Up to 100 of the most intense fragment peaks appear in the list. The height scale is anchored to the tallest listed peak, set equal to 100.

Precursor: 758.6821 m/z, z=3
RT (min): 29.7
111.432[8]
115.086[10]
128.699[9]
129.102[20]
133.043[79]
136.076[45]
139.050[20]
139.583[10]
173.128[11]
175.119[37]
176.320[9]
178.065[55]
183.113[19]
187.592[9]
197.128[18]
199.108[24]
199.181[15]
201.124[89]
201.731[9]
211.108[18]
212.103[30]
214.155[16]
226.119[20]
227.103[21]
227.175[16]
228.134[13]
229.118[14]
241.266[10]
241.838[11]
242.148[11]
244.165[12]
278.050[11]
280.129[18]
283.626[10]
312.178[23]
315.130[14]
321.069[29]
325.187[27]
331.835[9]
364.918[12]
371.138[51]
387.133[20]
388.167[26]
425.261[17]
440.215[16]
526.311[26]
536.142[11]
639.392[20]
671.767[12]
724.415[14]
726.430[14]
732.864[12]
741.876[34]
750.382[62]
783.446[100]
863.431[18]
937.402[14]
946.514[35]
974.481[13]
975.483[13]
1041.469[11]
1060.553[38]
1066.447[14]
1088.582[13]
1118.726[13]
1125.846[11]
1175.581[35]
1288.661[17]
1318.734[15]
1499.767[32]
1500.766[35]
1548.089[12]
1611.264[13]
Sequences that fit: {"EVC[+57.0215]C[+57.0215]PEPNLN[+0.9840]NYGSITLHR": "98%"}
Chemical formula: C95H148N28O33S2
Theoretical neutral mass: 2273.0205 Da
Mass error: +1.7 ppm
Matched intensity: 63%
Backbone bonds with an ion: 14 of 18
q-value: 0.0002
Measured neutral mass: 2273.024 Da
Order taken from the database: E1-V2, P5-E6, P7-N8
Marked peaks:
133.043	C(cam) immonium
136.076	Y immonium
175.119	y1
199.108	internal PE-CO
201.124	a2
211.108	b2-H2O
212.103	internal PN
227.103	internal PE
228.134	internal NL
229.118	b2
312.178	y2
321.069	internal C[+57.0215]C[+57.0215]
325.187	internal PNL
371.138	b3-H2O
387.133	internal C[+57.0215]PE
425.261	y3
440.215	internal PNLN[+0.9840]
526.311	y4
639.392	y5
726.430	y6
741.876	y13-NH3++
750.382	y13++
783.446	y7
863.431	y15++
946.514	y8
1060.553	y9
1175.581	y10
1288.661	y11
1499.767	y13
1500.766	y13 13C

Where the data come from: Digestion protease: trypsin. Instrument | Q Exactive.